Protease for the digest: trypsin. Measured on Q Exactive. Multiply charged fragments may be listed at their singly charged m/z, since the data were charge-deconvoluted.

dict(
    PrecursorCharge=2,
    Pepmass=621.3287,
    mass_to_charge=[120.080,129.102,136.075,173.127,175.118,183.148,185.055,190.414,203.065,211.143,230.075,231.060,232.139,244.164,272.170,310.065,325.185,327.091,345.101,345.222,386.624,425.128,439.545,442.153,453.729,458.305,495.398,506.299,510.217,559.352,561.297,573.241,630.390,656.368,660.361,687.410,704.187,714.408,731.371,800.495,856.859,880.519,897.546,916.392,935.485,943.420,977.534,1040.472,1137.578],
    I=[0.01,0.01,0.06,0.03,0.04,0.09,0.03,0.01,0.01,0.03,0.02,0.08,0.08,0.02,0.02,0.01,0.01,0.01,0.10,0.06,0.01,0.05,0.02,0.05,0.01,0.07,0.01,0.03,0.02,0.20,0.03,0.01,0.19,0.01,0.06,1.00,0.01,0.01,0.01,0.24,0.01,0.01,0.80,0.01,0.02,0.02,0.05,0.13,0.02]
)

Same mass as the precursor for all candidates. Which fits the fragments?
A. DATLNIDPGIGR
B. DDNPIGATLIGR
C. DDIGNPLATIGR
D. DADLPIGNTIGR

B
Matched b and y ions per candidate: 3 for A, 13 for B, 6 for C and 3 for D.

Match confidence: 0.99
Fragment assignments:
175.12  y1
183.15  int(PI-28)
203.07  a2
211.14  int(PI)
230.08  int(DN)
231.06  b2
232.14  y2
325.19  int(NPI)
327.09  b3-18
345.10  b3
345.22  y3
425.13  b4-17
442.15  b4
458.31  y4
506.30  y10^2+
559.35  y5
630.39  y6
687.41  y7
800.50  y8
880.52  y9-17
897.55  y9